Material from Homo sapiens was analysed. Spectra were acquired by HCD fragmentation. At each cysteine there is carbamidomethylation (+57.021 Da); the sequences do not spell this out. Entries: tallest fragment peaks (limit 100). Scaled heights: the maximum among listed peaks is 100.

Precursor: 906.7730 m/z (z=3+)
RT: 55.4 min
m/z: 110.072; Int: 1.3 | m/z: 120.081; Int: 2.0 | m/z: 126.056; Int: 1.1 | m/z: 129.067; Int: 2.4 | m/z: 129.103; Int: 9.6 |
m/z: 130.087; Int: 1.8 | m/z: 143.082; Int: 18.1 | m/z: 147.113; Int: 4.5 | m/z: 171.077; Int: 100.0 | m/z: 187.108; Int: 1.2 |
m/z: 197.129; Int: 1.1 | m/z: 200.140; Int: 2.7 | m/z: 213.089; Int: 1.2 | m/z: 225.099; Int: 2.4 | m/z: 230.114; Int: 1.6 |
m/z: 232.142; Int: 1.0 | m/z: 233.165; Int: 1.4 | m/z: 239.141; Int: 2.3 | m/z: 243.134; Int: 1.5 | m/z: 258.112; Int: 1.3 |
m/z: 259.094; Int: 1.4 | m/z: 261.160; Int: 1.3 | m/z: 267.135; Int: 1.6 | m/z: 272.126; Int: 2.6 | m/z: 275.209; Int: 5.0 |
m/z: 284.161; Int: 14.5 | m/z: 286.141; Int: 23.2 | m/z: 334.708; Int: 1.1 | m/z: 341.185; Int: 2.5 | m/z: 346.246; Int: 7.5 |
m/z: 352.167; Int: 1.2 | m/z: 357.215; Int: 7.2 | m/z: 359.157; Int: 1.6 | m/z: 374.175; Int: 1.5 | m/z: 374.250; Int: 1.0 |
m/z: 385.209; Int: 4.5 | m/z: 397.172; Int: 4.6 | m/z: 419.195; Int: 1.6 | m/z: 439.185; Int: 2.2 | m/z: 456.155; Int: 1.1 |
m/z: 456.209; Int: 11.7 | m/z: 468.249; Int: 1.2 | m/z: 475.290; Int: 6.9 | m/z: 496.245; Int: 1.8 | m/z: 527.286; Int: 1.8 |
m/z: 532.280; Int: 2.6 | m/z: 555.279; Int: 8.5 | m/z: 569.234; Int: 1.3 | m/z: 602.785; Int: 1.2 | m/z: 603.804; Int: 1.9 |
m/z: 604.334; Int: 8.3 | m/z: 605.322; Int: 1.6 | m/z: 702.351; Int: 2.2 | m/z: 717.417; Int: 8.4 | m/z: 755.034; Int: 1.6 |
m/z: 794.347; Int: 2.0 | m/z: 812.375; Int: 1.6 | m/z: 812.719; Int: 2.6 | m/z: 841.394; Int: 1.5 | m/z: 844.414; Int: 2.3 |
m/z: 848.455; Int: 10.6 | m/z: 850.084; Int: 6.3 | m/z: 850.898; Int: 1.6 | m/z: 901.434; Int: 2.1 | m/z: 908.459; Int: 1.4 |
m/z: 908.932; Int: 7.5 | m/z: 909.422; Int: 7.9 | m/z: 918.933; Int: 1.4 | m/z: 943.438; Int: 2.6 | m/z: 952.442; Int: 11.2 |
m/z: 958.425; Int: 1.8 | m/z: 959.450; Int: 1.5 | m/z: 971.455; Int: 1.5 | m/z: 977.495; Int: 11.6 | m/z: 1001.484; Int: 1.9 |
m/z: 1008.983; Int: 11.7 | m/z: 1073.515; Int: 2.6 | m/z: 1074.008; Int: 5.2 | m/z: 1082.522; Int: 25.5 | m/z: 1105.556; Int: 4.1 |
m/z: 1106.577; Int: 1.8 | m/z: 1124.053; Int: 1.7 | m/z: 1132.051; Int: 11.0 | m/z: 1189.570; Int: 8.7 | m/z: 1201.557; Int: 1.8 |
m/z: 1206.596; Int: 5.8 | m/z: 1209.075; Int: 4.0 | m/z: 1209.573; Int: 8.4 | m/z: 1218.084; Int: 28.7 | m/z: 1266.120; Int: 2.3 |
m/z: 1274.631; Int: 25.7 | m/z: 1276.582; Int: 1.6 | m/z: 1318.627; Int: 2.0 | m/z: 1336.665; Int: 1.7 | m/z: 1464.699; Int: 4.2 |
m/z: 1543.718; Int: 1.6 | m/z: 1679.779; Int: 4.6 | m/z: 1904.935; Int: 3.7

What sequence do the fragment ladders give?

The precursor has m/z 906.7730 and charge 3+, which gives a neutral mass of 2717.297 Da.

From a start of water plus a proton (19.018), the y ions read from the C-terminal end:
y1 147.113: +128.095 = K
y2 275.209: +128.096 = K
y3 346.246: +71.037 = A
y4 475.290: +129.044 = E
y5 604.334: +129.044 = E
y6 717.417: +113.083 = L/I
y7 848.455: +131.038 = M
y8 977.495: +129.040 = E
y9 1105.556: +128.061 = Q
y10 1206.596: +101.040 = T
y12 1464.699: +258.103 = a mass that would fit E + E
y14 1679.779: +215.080 = a gap, perhaps N + T, or Q + S
Step from the final y ion to the whole peptide (MH+): 1038.53 = a gap that this step does not resolve

b series | from N-terminus | start H+ (1.007):
b1 171.077: +170.070 = Q with the terminal +42.01
b2 284.161: +113.084 = L/I
b3 341.185: +57.024 = G
b4 456.209: +115.024 = D
b5 555.279: +99.070 = V
b6 702.351: +147.072 = F

b 702.351 plus y 1679.779 differs from the neutral mass plus two protons by 337.18 = a gap that this step does not resolve

Combined: [+42.0106]-QLGDVF{337.18}{215.080}{258.103}TQEMLEEAKK. These steps give only the mass of each gap. Mass does not tell L from I, so L stands for either.

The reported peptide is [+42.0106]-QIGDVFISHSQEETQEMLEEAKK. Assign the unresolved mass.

Gap 337.18 -> ISH (337.175)
Gap 215.080 -> SQ (215.091)
Gap 258.103 -> EE (258.085)
Total: 2717.285 Da calculated, 2717.297 Da from the precursor.

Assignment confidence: 0.99
Marked peaks:
110.07: imm. H
120.08: imm. F
129.10: y1-H2O
130.09: y1-NH3
143.08: a1
147.11: y1
171.08: b1
200.14: internal AK
225.10: internal SH
230.11: internal TQ
233.17: internal FI-CO
243.13: internal LE
258.11: internal QE
259.09: internal EE
261.16: internal FI
267.14: b2-NH3
272.13: internal GDV
275.21: y2
284.16: b2
286.14: internal IGD
341.19: b3
346.25: y3
359.16: internal ETQ
374.18: internal EML
385.21: internal IGDV
419.20: internal GDVF
439.19: b4-NH3
456.21: b4
475.29: y4
527.29: a5
555.28: b5
603.80: y10 2+
604.33: y5
702.35: b6
717.42: y6
848.46: y7
850.08: y22 3+
908.93: y15 2+
943.44: y16-H2O 2+
952.44: y16 2+
977.50: y8
1008.98: y17 2+
1073.52: y18-H2O 2+
1074.01: y18-NH3 2+
1082.52: y18 2+
1105.56: y9
1132.05: y19 2+
1189.57: y20 2+
1206.60: y10
1209.08: y21-H2O 2+
1209.57: y21-NH3 2+
1218.08: y21 2+
1266.12: y22-NH3 2+
1274.63: y22 2+
1318.63: y11-NH3
1464.70: y12
1679.78: y14